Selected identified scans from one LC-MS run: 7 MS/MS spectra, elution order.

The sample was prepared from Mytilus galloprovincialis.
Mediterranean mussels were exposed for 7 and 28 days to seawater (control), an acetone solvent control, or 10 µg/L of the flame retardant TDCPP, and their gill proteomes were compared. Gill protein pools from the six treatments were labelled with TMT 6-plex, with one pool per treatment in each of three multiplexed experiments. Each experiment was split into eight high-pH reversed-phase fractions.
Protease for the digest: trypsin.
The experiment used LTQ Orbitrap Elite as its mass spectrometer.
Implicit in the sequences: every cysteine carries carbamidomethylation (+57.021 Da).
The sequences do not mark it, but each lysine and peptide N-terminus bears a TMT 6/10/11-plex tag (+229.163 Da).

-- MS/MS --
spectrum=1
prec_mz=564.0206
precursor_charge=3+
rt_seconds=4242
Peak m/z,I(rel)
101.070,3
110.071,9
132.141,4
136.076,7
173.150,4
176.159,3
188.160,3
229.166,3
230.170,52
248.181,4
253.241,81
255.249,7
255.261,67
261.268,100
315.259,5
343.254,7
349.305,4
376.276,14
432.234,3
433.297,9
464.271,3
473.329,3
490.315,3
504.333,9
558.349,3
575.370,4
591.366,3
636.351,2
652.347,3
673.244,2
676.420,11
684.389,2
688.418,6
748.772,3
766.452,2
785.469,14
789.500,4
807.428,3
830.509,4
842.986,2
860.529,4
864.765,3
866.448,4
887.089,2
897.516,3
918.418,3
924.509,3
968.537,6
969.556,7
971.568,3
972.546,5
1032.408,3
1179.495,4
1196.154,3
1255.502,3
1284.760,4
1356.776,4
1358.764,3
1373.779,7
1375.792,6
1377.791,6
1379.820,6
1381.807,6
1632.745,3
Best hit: NKEALTAAGK
Probability correct: 90%
Calculated monoisotopic mass: 1689.0394 Da; Share of listed intensity explained: 21%; Measured neutral mass: 1689.040 Da
Identified fragments:
  230.170 whole tag
  376.276 y(1)
  433.297 y(2)
  504.333 y(3)
  558.349 b(6)^2
  575.370 y(4)
  676.420 y(5)
  789.500 y(6)
  830.509 b(3)
  860.529 y(7)
  971.568 y(8)-H2O
  972.546 y(8)-NH3

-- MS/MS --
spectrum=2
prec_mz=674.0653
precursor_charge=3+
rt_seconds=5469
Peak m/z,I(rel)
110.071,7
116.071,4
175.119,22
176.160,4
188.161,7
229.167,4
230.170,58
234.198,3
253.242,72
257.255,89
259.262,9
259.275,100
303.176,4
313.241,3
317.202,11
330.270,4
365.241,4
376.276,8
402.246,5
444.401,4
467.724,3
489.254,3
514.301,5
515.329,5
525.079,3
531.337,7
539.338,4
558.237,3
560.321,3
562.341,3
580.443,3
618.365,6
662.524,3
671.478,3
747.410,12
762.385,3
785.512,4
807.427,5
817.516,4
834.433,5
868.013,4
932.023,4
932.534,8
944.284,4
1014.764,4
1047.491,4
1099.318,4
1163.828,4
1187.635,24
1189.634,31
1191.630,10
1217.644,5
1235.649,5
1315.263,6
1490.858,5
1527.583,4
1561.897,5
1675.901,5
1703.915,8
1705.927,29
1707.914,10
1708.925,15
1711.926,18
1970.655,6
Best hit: STLSESSNKILVQR
Probability correct: 90%
Calculated monoisotopic mass: 2019.1730 Da; Share of listed intensity explained: 18%; Measured neutral mass: 2019.174 Da
Identified fragments:
  175.119 y(1)
  230.170 whole tag
  303.176 y(2)
  317.202 b(1)
  402.246 y(3)
  515.329 y(4)
  531.337 b(3)
  618.365 b(4)
  747.410 b(5)
  834.433 b(6)

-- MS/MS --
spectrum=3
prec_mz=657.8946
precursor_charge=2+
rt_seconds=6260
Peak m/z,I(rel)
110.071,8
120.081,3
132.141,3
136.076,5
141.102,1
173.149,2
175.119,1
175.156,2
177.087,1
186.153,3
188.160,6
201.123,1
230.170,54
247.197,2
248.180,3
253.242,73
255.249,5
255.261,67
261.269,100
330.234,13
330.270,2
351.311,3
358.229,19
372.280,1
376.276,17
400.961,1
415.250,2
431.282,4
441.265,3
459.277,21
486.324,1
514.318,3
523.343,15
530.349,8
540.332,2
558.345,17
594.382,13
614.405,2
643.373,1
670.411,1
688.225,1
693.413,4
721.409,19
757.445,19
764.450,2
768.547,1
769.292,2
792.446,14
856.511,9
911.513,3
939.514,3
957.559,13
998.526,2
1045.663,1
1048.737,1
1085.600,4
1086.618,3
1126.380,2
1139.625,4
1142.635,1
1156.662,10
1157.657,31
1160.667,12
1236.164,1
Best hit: QTVYAFK
Probability correct: 99%
Calculated monoisotopic mass: 1313.7749 Da; Share of listed intensity explained: 43%; Measured neutral mass: 1313.775 Da
Identified fragments:
  120.081 immonium F
  136.076 immonium Y
  230.170 whole tag
  330.234 a(1)
  358.229 b(1)
  376.276 y(1)
  431.282 a(2)
  441.265 b(2)-H2O
  459.277 b(2)
  523.343 y(2)
  530.349 a(3)
  540.332 b(3)-H2O
  558.345 b(3)
  594.382 y(3)
  693.413 a(4)
  721.409 b(4)
  757.445 y(4)
  764.450 a(5)
  792.446 b(5)
  856.511 y(5)
  911.513 a(6)
  939.514 b(6)
  957.559 y(6)

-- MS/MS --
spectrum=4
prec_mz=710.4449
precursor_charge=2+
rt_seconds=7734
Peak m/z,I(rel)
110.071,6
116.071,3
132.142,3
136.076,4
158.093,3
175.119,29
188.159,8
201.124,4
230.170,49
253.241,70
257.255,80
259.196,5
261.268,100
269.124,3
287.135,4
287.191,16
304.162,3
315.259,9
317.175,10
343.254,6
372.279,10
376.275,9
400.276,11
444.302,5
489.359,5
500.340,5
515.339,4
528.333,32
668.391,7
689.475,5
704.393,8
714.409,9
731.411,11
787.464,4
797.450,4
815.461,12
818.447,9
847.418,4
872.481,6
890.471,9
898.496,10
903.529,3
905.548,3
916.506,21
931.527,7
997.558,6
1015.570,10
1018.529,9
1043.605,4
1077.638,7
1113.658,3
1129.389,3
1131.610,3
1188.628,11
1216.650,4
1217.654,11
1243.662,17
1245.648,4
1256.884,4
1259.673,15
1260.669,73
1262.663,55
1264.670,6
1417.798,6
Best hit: LTATDSLLK
Probability correct: 90%
Calculated monoisotopic mass: 1418.8750 Da; Share of listed intensity explained: 15%; Measured neutral mass: 1418.875 Da
Identified fragments:
  230.170 whole tag
  315.259 a(1)
  343.254 b(1)
  376.275 y(1)
  444.302 b(2)
  489.359 y(2)
  515.339 b(3)
  689.475 y(4)
  731.411 b(5)
  818.447 b(6)
  903.529 a(7)
  905.548 y(6)
  931.527 b(7)
  1077.638 y(8)
Looks chimeric with: GLQWTTVVER, charge 2, m/z 709.40; its peaks: y(1) 175.119, y(2) 304.162, b(2) 400.276, b(3) 528.333, y(6) 704.393, b(4) 714.409, b(5) 815.461, y(7) 890.471, b(6) 916.506, b(7) 1015.570, y(8) 1018.529, y(9) 1131.610

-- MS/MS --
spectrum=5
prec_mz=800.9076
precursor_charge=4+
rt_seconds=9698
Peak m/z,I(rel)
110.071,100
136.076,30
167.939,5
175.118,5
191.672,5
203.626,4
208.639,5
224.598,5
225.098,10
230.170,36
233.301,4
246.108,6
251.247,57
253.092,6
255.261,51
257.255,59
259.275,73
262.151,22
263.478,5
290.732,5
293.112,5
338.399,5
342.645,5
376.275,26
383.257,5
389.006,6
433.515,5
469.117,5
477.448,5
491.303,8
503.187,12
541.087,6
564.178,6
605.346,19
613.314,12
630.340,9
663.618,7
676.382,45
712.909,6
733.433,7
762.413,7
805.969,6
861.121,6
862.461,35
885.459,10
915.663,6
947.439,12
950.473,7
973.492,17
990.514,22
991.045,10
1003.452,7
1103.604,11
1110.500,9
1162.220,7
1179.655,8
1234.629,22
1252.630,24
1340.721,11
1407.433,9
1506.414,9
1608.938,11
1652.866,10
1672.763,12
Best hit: REDLTYTGSLVSYDHMIQWANDK
Probability correct: 90%
Calculated monoisotopic mass: 3199.6014 Da; Share of listed intensity explained: 42%; Measured neutral mass: 3199.601 Da
Identified fragments:
  110.071 immonium H
  136.076 immonium Y
  230.170 whole tag
  246.108 int. TGS
  376.275 y(1)
  491.303 y(2)
  503.187 int. SYDH
  605.346 y(3)
  613.314 b(3)-NH3
  630.340 b(3)
  676.382 y(4)
  862.461 y(5)
  973.492 y(6)-NH3
  990.514 y(6)
  1103.604 y(7)
  1252.630 b(9)

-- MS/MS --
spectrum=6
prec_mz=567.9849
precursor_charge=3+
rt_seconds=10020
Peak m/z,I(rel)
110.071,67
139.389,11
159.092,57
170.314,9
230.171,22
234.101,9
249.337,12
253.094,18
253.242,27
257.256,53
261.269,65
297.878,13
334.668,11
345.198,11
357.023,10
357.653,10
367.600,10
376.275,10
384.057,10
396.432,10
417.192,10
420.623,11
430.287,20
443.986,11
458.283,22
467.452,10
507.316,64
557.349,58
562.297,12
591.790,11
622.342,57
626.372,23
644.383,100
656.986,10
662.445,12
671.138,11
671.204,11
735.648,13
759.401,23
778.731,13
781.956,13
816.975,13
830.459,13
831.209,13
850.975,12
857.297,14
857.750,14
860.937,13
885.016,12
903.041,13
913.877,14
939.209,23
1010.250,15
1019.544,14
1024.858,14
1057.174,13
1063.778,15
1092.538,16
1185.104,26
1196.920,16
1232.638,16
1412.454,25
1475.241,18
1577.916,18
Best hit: DLVSWIHDMK
Probability correct: 99%
Calculated monoisotopic mass: 1700.9326 Da; Share of listed intensity explained: 41%; Measured neutral mass: 1700.933 Da
Identified fragments:
  110.071 immonium H
  159.092 immonium W
  230.171 whole tag
  345.198 b(1)
  376.275 y(1)
  430.287 a(2)
  458.283 b(2)
  507.316 y(2)
  557.349 b(3)
  622.342 y(3)
  626.372 b(4)-H2O
  644.383 b(4)
  759.401 y(4)
  830.459 b(5)

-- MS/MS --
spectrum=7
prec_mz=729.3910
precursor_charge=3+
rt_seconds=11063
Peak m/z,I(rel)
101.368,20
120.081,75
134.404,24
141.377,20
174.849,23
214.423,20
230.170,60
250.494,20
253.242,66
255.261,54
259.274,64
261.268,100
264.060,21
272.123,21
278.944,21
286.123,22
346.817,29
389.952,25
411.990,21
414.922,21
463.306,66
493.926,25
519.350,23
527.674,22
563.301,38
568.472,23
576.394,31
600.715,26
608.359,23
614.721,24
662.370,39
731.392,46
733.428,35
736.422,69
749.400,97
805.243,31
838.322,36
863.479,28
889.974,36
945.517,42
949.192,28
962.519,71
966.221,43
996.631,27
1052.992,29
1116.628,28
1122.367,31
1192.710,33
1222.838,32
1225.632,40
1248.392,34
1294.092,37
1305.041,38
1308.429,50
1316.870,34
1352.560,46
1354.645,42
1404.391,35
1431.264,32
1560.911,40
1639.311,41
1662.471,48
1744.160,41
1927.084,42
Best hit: FGEVSLTFNPECLSK
Probability correct: 99%
Calculated monoisotopic mass: 2185.1495 Da; Share of listed intensity explained: 26%; Measured neutral mass: 2185.151 Da
Identified fragments:
  120.081 immonium F
  230.170 whole tag
  463.306 y(2)
  563.301 b(3)
  576.394 y(3)
  662.370 b(4)
  731.392 b(5)-H2O
  736.422 y(4)
  749.400 b(5)
  945.517 b(7)-H2O
  962.519 y(6)